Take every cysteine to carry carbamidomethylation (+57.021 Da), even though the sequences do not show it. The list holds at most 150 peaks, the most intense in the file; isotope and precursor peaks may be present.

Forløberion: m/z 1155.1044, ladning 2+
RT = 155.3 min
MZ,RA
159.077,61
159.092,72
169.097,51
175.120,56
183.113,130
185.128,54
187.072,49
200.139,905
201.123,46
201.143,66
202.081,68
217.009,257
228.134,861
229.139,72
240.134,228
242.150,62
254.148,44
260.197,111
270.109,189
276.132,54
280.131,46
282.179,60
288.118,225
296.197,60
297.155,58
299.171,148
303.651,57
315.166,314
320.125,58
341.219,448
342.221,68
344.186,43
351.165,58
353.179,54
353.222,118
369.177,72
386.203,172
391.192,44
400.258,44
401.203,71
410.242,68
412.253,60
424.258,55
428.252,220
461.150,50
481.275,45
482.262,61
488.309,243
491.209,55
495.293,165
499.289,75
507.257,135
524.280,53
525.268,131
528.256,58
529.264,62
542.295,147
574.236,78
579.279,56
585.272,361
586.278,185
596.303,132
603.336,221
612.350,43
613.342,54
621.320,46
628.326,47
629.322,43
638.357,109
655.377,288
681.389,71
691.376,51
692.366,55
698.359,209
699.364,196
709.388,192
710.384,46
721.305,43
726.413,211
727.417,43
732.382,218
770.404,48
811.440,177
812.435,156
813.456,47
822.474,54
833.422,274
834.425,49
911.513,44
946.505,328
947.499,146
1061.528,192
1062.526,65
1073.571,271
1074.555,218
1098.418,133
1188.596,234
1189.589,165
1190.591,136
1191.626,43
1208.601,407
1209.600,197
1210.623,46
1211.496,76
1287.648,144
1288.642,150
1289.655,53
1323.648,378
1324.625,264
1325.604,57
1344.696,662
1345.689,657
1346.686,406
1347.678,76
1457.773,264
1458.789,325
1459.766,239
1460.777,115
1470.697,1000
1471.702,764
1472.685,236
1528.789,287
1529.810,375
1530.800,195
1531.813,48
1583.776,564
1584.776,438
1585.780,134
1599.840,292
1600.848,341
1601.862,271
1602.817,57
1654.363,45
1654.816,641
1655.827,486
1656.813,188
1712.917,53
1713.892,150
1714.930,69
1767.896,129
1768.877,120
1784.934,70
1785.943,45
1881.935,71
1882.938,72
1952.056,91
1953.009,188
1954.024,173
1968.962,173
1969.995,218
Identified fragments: 260.20 (y2), 488.31 (y4), 603.34 (y5), 732.38 (y6), 833.42 (y7), 946.51 (y8), 1061.53 (y9), 1208.60 (y10), 1323.65 (y11), 1470.70 (y12), 1583.78 (y13), 1654.82 (y14), 1767.90 (y15), 1881.94 (y16), 1968.96 (y17), 228.13 (b2), 341.22 (b3), 428.25 (b4), 542.30 (b5), 655.38 (b6), 726.41 (b7), 596.30 (y10-NH3++), 410.24 (b4-H2O), 524.28 (b5-H2O), 525.27 (b5-NH3), 638.36 (b6-NH3), 709.39 (b7-NH3), 822.47 (b8-NH3), 1459.77 (b13-NH3), 200.14 (a2), 400.26 (a4), 183.11 (int LS-H2O), 185.13 (int LA), 201.12 (int LS), 202.08 (int SN), 297.16 (int LSN-H2O), 299.17 (int NLA), 315.17 (int LSN), 386.20 (int SNLA), 412.25 (int NLAI), 461.15 (int TEDD), 201.14 (a2 isotope), 229.14 (b2 isotope), 342.22 (b3 isotope), 727.42 (b7 isotope), 834.43 (y7 isotope), 1062.53 (y9 isotope), 1209.60 (y10 isotope), 1460.78 (b13-NH3 isotope), 1471.70 (y12 isotope), 1584.78 (y13 isotope), 1585.78 (y13 2nd isotope), 1655.83 (y14 isotope), 1882.94 (y16 isotope)
Possible peptides:
1) NILSNLAIFDFDLTEDDILK, probability 99%
Mods: none
Chemical formula: C105H165N23O35
Theoretical neutral mass: 2308.1838 Da
Precursor error: +4.5 ppm
Share of listed intensity explained: 50%
Bonds covered: 16 of 19
Order taken from the database: N1-I2, D17-I18, L19-K20

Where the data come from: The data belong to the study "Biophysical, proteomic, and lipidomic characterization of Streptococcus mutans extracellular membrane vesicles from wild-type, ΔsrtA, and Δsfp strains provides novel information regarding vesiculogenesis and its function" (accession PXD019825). Sample origin: Streptococcus mutans serotype C. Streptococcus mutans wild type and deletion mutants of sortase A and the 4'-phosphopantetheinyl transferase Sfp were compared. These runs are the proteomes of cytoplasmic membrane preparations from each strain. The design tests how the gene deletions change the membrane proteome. Conditions of this sample: material: cytoplasmic membrane; medium: Terleckyj defined medium; genotype: sfp deletion. For digestion, trypsin was used. The instrument used was Q Exactive HF.